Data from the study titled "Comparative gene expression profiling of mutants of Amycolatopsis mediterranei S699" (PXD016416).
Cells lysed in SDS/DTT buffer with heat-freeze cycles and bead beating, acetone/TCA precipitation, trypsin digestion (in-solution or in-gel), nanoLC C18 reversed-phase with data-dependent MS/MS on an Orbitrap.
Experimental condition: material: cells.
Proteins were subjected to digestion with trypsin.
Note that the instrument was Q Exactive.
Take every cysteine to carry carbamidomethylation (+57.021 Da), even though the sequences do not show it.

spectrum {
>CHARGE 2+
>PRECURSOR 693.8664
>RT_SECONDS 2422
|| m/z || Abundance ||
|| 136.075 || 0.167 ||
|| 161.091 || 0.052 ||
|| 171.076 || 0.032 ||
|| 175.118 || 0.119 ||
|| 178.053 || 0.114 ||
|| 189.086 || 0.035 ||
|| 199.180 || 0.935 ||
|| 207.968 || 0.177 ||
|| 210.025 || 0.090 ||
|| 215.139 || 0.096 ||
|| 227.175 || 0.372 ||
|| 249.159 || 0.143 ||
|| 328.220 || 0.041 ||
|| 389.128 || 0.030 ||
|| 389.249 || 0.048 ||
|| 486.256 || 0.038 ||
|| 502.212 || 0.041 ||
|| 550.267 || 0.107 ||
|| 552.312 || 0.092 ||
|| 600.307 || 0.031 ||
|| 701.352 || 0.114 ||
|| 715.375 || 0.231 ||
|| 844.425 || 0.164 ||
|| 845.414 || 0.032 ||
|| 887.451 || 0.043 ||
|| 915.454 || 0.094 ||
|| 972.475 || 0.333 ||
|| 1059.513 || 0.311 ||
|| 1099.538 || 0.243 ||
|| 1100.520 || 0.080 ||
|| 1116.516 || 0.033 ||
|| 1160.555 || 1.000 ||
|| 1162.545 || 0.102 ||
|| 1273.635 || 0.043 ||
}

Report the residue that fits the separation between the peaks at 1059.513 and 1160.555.
The two peaks differ by 101.042; this matches threonine (T), residue mass 101.048.

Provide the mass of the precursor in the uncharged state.
The calculation (m/z − 1.00728) × 2 returns 1385.718 Da.

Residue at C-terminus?
Residue: arginine (R).

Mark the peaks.
* 136.075 = imm. Y
* 161.091 = internal TS-CO
* 171.076 = internal TS-H2O
* 175.118 = y(1)+
* 189.086 = internal TS
* 199.180 = a(2)+
* 215.139 = internal IT
* 227.175 = b(2)+
* 328.220 = b(3)+
* 389.249 = y(3)+
* 552.312 = y(4)+
* 715.375 = y(5)+
* 844.425 = y(6)+
* 915.454 = y(7)+
* 972.475 = y(8)+
* 1059.513 = y(9)+
* 1099.538 = b(10)+
* 1160.555 = y(10)+
* 1273.635 = y(11)+

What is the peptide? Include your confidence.
IITSGAEYYTLR
Estimated probability: 99%
Competing matches: none close

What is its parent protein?
Primosomal protein (RAM_04410, A0A9R0U695), residues 252 to 263.